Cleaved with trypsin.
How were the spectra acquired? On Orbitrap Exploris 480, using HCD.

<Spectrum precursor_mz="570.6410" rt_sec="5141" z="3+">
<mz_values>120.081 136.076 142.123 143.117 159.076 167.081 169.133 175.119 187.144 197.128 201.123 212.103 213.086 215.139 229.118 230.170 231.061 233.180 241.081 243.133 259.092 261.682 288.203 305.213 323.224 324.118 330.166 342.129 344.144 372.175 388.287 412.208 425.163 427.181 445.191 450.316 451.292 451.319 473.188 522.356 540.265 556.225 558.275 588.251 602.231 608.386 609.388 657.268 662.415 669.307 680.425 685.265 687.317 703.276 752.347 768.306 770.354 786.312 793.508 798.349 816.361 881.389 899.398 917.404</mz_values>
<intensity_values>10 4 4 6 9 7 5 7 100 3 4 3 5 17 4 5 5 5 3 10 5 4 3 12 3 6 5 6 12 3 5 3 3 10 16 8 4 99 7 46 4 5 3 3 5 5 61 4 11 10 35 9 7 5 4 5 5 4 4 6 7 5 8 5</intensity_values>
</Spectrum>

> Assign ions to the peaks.
451.319 y1 | 522.356 y2 | 261.682 y2^2 | 609.388 y3 | 680.425 y4 | 793.508 y5 | 215.139 b2 | 330.166 b3 | 445.191 b4 | 558.275 b5 | 687.317 b6 | 816.361 b7 | 917.404 b8 | 662.415 y4-18 | 197.128 b2-18 | 427.181 b4-18 | 540.265 b5-18 | 669.307 b6-18 | 798.349 b7-18 | 899.398 b8-18 | 187.144 a2 | 159.076 int(AS) | 201.123 int(ID-28) | 229.118 int(ID) | 231.061 int(DD) | 241.081 int(EE-18) | 243.133 int(LE) | 259.092 int(EE) | 344.144 int(IDD) | 372.175 int(LEE) | 473.188 int(DDLE) | 305.213 cleaved tag

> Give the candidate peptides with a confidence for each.
  TIDDLEETLASAK(+304.21): almost certain

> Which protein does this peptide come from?
Isoform 2 of Tropomyosin beta chain (TPM2, P07951-2), residues 252 to 264; it is shared, with other genes numbering 1.

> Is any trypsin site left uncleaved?
No, none.

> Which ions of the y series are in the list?
y1, y2, y3, y4 and y5.

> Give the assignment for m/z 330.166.
Peak at m/z 330.166, assigned b3: the first 3 residues (TID), charge 1+.